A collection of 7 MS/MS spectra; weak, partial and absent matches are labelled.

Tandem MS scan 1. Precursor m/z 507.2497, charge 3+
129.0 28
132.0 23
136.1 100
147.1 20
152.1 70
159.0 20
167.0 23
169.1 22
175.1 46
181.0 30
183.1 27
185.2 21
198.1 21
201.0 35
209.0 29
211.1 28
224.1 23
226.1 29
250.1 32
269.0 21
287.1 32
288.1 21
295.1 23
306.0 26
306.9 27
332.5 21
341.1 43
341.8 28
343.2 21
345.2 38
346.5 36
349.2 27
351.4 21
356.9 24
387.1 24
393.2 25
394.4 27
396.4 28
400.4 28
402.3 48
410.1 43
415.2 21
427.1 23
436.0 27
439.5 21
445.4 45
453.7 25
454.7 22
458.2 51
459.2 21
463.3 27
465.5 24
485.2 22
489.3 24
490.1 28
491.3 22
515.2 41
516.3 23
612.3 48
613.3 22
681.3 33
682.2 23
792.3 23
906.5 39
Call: ASQVEPQS[Phospho]PGLGLR as its M+1 isotope - almost certain, 99%
Matched intensity: 24%
Bond coverage: 6 of 13
Residues the ladder does not order: A1-S2, V4-G10
Fragment matches:
129.0 28 n/a
132.0 23 n/a
136.1 100 n/a
147.1 20 n/a
152.1 70 n/a
159.0 20 b2
167.0 23 n/a
169.1 22 n/a
175.1 46 y1
181.0 30 n/a
183.1 27 n/a
185.2 21 n/a
198.1 21 n/a
201.0 35 n/a
209.0 29 n/a
211.1 28 n/a
224.1 23 n/a
226.1 29 n/a
250.1 32 n/a
269.0 21 n/a
287.1 32 b3
288.1 21 y2
295.1 23 n/a
306.0 26 n/a
306.9 27 y6²⁺ or b6²⁺
332.5 21 n/a
341.1 43 n/a
341.8 28 n/a
343.2 21 n/a
345.2 38 y3
346.5 36 n/a
349.2 27 n/a
351.4 21 n/a
356.9 24 n/a
387.1 24 n/a
393.2 25 n/a
394.4 27 n/a
396.4 28 n/a
400.4 28 n/a
402.3 48 n/a
410.1 43 n/a
415.2 21 n/a
427.1 23 n/a
436.0 27 n/a
439.5 21 n/a
445.4 45 b8-H2O²⁺ or y8-H2O²⁺
453.7 25 b9-H3PO4²⁺ or y9-H3PO4²⁺
454.7 22 n/a
458.2 51 y4
459.2 21 y4 isotope
463.3 27 n/a
465.5 24 n/a
485.2 22 n/a
489.3 24 n/a
490.1 28 n/a
491.3 22 n/a
515.2 41 y5 or b5
516.3 23 n/a
612.3 48 b6 or y6
613.3 22 n/a
681.3 33 y12²⁺
682.2 23 n/a
792.3 23 n/a
906.5 39 n/a

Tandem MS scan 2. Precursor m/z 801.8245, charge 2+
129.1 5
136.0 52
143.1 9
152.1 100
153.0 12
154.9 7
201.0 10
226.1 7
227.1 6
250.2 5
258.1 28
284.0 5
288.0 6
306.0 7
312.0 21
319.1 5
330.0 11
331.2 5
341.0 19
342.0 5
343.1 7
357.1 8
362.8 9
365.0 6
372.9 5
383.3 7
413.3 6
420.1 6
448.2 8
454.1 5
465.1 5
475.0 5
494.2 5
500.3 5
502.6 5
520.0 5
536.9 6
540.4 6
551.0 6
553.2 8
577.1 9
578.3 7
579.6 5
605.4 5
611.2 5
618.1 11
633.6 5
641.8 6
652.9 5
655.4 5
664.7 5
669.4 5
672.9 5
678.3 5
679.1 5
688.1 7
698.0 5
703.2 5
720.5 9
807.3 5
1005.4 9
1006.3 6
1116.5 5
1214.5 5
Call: none found

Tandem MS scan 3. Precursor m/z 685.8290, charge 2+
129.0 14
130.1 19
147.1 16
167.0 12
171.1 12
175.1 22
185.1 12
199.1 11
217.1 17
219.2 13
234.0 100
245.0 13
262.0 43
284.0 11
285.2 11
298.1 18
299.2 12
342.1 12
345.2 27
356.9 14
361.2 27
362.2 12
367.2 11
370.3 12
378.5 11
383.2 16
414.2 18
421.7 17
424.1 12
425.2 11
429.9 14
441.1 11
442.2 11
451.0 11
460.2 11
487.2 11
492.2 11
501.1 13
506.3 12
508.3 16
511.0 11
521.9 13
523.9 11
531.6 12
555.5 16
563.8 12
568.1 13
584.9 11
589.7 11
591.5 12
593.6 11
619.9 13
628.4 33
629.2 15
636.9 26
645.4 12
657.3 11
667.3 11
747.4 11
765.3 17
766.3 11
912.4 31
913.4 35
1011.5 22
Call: NFVFHTLS[Phospho]PTK - more likely than not, 80%; else NFVFHTLSPT[Phospho]K - less likely, 15%
Localization is not certain.
Fragment matches (best match):
129.0 14 n/a
130.1 19 y1-NH3
147.1 16 y1
167.0 12 n/a
171.1 12 n/a
175.1 22 n/a
185.1 12 n/a
199.1 11 n/a
217.1 17 n/a
219.2 13 n/a
234.0 100 a2
245.0 13 b2-NH3
262.0 43 b2
284.0 11 n/a
285.2 11 n/a
298.1 18 n/a
299.2 12 n/a
342.1 12 n/a
345.2 27 y3
356.9 14 n/a
361.2 27 b3
362.2 12 n/a
367.2 11 n/a
370.3 12 n/a
378.5 11 n/a
383.2 16 n/a
414.2 18 y4-H3PO4
421.7 17 n/a
424.1 12 n/a
425.2 11 n/a
429.9 14 n/a
441.1 11 n/a
442.2 11 n/a
451.0 11 n/a
460.2 11 n/a
487.2 11 n/a
492.2 11 n/a
501.1 13 n/a
506.3 12 n/a
508.3 16 b4
511.0 11 n/a
521.9 13 n/a
523.9 11 n/a
531.6 12 n/a
555.5 16 y9²⁺
563.8 12 n/a
568.1 13 n/a
584.9 11 n/a
589.7 11 n/a
591.5 12 n/a
593.6 11 n/a
619.9 13 n/a
628.4 33 y6-H3PO4
629.2 15 y6-H3PO4 isotope
636.9 26 precursor-H3PO4²⁺
645.4 12 b5
657.3 11 n/a
667.3 11 n/a
747.4 11 n/a
765.3 17 n/a
766.3 11 n/a
912.4 31 y8-H3PO4
913.4 35 n/a
1011.5 22 n/a

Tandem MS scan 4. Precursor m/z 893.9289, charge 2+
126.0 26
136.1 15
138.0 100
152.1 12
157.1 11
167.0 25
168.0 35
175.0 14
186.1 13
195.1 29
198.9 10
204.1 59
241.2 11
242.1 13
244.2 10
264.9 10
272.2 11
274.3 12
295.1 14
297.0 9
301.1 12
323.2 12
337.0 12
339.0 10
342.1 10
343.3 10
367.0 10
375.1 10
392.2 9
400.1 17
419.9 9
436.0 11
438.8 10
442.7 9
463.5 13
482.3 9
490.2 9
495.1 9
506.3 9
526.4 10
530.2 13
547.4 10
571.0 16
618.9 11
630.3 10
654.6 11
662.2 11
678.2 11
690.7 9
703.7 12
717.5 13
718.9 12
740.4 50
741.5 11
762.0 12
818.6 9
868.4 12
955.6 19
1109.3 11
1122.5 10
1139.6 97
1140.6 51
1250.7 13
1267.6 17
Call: ASPS[Phospho]PQPSSQPLQINR - more likely than not, 80%; else AS[Phospho]PSPQPSSQPLQINR - less likely, 15%
Localization is not certain.
Fragment matches (best match):
126.0 26 n/a
136.1 15 n/a
138.0 100 n/a
152.1 12 n/a
157.1 11 n/a
167.0 25 n/a
168.0 35 n/a
175.0 14 y1
186.1 13 n/a
195.1 29 n/a
198.9 10 n/a
204.1 59 n/a
241.2 11 n/a
242.1 13 n/a
244.2 10 n/a
264.9 10 n/a
272.2 11 n/a
274.3 12 n/a
295.1 14 n/a
297.0 9 n/a
301.1 12 n/a
323.2 12 n/a
337.0 12 n/a
339.0 10 n/a
342.1 10 n/a
343.3 10 n/a
367.0 10 n/a
375.1 10 n/a
392.2 9 n/a
400.1 17 n/a
419.9 9 n/a
436.0 11 n/a
438.8 10 n/a
442.7 9 n/a
463.5 13 n/a
482.3 9 n/a
490.2 9 n/a
495.1 9 n/a
506.3 9 n/a
526.4 10 n/a
530.2 13 y4
547.4 10 n/a
571.0 16 n/a
618.9 11 n/a
630.3 10 n/a
654.6 11 n/a
662.2 11 n/a
678.2 11 n/a
690.7 9 n/a
703.7 12 n/a
717.5 13 n/a
718.9 12 n/a
740.4 50 y6
741.5 11 y6 isotope
762.0 12 n/a
818.6 9 n/a
868.4 12 y7
955.6 19 y8
1109.3 11 n/a
1122.5 10 y10-NH3
1139.6 97 y10
1140.6 51 y10 isotope
1250.7 13 n/a
1267.6 17 y11

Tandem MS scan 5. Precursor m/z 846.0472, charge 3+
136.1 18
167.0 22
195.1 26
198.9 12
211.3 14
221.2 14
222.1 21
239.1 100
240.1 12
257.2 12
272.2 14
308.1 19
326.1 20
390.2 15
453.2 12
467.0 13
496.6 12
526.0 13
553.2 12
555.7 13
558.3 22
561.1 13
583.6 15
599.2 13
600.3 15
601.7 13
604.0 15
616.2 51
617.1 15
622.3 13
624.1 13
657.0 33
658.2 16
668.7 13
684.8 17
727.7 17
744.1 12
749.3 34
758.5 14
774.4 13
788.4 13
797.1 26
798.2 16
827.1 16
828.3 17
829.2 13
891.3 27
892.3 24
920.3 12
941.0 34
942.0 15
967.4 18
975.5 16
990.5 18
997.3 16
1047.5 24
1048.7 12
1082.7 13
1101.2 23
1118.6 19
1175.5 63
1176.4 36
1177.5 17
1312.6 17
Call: THSYS[Phospho]PLETQHGAGVFQPESAGR - highly likely, 95%
Matched intensity: 43%
Bond coverage: 11 of 22
Residues the ladder does not order: T1-H2, Y4-S5, P6-Q10, F16-Q17, P18-E19, S20-R23
Fragment matches:
136.1 18 immonium Y
167.0 22 n/a
195.1 26 n/a
198.9 12 n/a
211.3 14 n/a
221.2 14 n/a
222.1 21 n/a
239.1 100 b2
240.1 12 n/a
257.2 12 n/a
272.2 14 n/a
308.1 19 b3-H2O
326.1 20 b3
390.2 15 y4
453.2 12 n/a
467.0 13 n/a
496.6 12 n/a
526.0 13 n/a
553.2 12 n/a
555.7 13 n/a
558.3 22 b5-H3PO4
561.1 13 n/a
583.6 15 n/a
599.2 13 n/a
600.3 15 n/a
601.7 13 n/a
604.0 15 n/a
616.2 51 y6
617.1 15 y6 isotope
622.3 13 n/a
624.1 13 n/a
657.0 33 y13²⁺
658.2 16 n/a
668.7 13 n/a
684.8 17 n/a
727.7 17 n/a
744.1 12 n/a
749.3 34 n/a
758.5 14 n/a
774.4 13 n/a
788.4 13 n/a
797.1 26 n/a
798.2 16 n/a
827.1 16 n/a
828.3 17 n/a
829.2 13 n/a
891.3 27 y8
892.3 24 n/a
920.3 12 n/a
941.0 34 y18²⁺
942.0 15 n/a
967.4 18 n/a
975.5 16 y19-H3PO4²⁺
990.5 18 y9
997.3 16 n/a
1047.5 24 y10
1048.7 12 n/a
1082.7 13 n/a
1101.2 23 n/a
1118.6 19 y11
1175.5 63 y12
1176.4 36 y12 isotope
1177.5 17 n/a
1312.6 17 y13

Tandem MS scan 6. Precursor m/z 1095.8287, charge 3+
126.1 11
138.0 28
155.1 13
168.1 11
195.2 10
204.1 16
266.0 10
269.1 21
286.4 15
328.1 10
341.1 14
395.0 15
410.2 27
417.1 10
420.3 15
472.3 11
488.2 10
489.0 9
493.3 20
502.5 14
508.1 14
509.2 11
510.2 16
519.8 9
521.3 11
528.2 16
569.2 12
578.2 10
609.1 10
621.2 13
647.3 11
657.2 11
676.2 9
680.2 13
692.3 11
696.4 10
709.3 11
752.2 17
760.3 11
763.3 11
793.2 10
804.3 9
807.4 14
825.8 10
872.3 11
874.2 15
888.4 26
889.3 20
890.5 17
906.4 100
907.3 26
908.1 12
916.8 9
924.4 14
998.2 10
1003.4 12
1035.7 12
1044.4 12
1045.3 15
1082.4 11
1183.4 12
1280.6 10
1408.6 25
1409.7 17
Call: no peptide assigned

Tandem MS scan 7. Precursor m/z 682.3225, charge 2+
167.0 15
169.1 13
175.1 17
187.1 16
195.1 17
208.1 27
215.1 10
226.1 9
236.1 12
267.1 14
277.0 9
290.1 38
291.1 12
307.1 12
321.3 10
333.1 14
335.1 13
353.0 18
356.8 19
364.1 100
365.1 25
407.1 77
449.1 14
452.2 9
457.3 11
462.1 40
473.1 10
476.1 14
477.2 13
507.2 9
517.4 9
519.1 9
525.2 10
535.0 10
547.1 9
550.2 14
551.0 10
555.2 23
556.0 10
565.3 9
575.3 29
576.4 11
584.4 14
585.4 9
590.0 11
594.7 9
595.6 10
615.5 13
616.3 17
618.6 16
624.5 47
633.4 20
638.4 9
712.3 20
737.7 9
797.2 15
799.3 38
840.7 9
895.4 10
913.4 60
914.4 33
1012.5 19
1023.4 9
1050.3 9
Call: SS[Phospho]PVNSHLSLSR - highly likely, 85%; else S[Phospho]SPVNSHLSLSR - less likely, 10%
Localization is not certain.
Matched intensity: 29%
Bond coverage: 7 of 11
Residues the ladder does not order: S1-P3, S9-S11
Fragment matches (best match):
167.0 15 n/a
169.1 13 n/a
175.1 17 y1
187.1 16 n/a
195.1 17 n/a
208.1 27 n/a
215.1 10 n/a
226.1 9 n/a
236.1 12 n/a
267.1 14 n/a
277.0 9 n/a
290.1 38 n/a
291.1 12 n/a
307.1 12 n/a
321.3 10 n/a
333.1 14 n/a
335.1 13 n/a
353.0 18 n/a
356.8 19 y6²⁺
364.1 100 n/a
365.1 25 n/a
407.1 77 n/a
449.1 14 n/a
452.2 9 n/a
457.3 11 y8²⁺
462.1 40 y4
473.1 10 n/a
476.1 14 n/a
477.2 13 n/a
507.2 9 n/a
517.4 9 n/a
519.1 9 n/a
525.2 10 n/a
535.0 10 n/a
547.1 9 b5-H2O
550.2 14 n/a
551.0 10 n/a
555.2 23 n/a
556.0 10 n/a
565.3 9 b5
575.3 29 y5
576.4 11 y5 isotope
584.4 14 n/a
585.4 9 n/a
590.0 11 n/a
594.7 9 n/a
595.6 10 n/a
615.5 13 n/a
616.3 17 n/a
618.6 16 n/a
624.5 47 n/a
633.4 20 precursor-H3PO4²⁺
638.4 9 n/a
712.3 20 y6
737.7 9 n/a
797.2 15 n/a
799.3 38 y7
840.7 9 n/a
895.4 10 y8-H2O
913.4 60 y8
914.4 33 y8 isotope
1012.5 19 y9
1023.4 9 n/a
1050.3 9 n/a

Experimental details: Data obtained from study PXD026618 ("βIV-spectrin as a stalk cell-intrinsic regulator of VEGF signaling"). The sample is from Mus musculus. Source instrument: Orbitrap Fusion Lumos. Low-resolution MS/MS; allow 0.5 m/z on fragment masses.